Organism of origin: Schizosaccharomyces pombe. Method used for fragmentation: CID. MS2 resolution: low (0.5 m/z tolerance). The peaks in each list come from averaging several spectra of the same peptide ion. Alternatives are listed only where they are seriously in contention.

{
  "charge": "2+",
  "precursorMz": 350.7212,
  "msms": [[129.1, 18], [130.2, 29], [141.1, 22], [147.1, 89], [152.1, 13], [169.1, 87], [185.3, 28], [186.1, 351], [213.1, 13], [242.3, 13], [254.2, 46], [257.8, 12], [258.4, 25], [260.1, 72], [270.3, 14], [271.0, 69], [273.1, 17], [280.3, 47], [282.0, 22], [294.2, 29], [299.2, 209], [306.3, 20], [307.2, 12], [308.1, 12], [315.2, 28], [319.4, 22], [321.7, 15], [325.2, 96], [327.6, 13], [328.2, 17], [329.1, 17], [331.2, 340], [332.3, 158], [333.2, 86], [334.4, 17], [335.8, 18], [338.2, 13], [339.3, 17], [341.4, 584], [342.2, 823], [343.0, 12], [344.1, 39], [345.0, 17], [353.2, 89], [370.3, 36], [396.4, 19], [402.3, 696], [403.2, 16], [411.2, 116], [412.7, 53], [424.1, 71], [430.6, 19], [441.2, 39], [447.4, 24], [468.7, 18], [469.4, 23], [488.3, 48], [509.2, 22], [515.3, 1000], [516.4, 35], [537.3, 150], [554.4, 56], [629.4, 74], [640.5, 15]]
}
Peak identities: y1 at 147.1; y2 at 260.1; y3 at 331.2; y4 at 402.3; y5 at 515.3; y6 at 629.4; y6(2+) at 315.2; b2 at 186.1; b3 at 299.2; b4 at 370.3; b5 at 441.2; b6 at 554.4; b2-NH3 at 169.1; b4-NH3 at 353.2; b6-NH3 at 537.3; parent-H2O(2+) at 341.4; y4 isotope at 403.2; y5 isotope at 516.4
Proposed peptides:
- ANIAALK - 98%
Modifications: none | Explained intensity: 64% | Bond coverage: 6 of 6 | Taxon: Schizosaccharomyces pombe | Stretches of unproven order: none